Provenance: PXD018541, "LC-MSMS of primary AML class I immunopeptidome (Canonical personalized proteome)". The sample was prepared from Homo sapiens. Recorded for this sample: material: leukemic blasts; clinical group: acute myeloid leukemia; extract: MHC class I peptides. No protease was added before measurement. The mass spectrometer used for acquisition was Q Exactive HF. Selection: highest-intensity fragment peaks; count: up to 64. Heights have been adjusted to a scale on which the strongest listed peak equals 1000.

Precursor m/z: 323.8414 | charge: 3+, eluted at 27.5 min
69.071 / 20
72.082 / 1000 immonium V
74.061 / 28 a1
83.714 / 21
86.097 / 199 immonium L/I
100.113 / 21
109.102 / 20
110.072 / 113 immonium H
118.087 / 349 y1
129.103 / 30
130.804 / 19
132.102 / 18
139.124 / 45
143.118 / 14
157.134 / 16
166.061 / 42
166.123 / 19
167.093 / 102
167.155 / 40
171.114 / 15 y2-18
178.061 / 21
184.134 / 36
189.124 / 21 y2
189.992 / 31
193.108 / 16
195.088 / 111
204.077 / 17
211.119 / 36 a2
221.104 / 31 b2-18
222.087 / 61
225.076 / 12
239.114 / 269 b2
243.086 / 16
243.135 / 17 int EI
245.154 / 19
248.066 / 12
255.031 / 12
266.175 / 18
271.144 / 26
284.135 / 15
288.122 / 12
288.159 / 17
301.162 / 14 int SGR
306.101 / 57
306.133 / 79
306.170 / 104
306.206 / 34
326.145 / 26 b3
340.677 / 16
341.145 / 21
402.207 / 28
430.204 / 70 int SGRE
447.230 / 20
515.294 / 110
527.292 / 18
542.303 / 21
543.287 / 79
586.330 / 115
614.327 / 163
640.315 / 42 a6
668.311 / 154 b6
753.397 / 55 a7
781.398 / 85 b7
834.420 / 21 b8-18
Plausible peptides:
1. THSGREIAV 99%
Formula: C40H68N14O14
Intensity explained: 59%
Bond coverage: 5 of 8
Protein match: Cytoplasmic dynein 1 intermediate chain 2 (DYNC1I2, Q13409)
Protein positions: 579-587
Taxon: Homo sapiens
Measured neutral mass: 968.502 Da